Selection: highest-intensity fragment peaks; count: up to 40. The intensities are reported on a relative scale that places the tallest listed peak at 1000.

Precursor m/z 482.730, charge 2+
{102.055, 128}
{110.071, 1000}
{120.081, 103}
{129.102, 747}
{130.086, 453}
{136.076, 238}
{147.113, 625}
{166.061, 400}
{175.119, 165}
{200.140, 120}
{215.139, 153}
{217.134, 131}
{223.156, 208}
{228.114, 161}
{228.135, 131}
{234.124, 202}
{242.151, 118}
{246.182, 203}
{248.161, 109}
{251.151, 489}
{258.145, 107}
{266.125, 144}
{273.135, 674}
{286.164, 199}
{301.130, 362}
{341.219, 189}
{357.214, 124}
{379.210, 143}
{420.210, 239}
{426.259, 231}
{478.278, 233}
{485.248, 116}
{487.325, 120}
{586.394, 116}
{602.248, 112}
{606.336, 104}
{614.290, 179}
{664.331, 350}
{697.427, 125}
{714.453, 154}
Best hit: HYPFSGEK
Estimated probability: 90%
Runners-up: none found
Modified residues: none
Source protein: Aldehyde dehydrogenase domain-containing protein (HMPREF0397_1043, D5RCV8)
Protein's organism: Fusobacterium nucleatum
Observed mass: 963.445 Da
Residues the ladder does not order: H1-Y2, P3-F4, S5-E7
Assigned peaks: E immonium (102.055), H immonium (110.071), F immonium (120.081), y1-H2O (129.102), y1-NH3 (130.086), Y immonium (136.076), y1 (147.113), y2-H2O (258.145), a2 (273.135), b2 (301.130), y4 (420.210), y6 (664.331)
Likely interfering peptide: IHQVIQVK/2 at m/z 482.80, with y2 (246.182), b2 (251.151), b3 (379.210), b4 (478.278), y4 (487.325), y5 (586.394), y6 (714.453)

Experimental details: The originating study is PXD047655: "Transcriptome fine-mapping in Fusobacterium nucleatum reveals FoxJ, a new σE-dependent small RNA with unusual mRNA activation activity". The material is from Fusobacterium nucleatum subsp. nucleatum ATCC 23726. Conditions of this sample: strain: ATCC 23726; material: cells; genome: NZ_CP028109.1. Digested with trypsin. Setup: Orbitrap Fusion, HCD.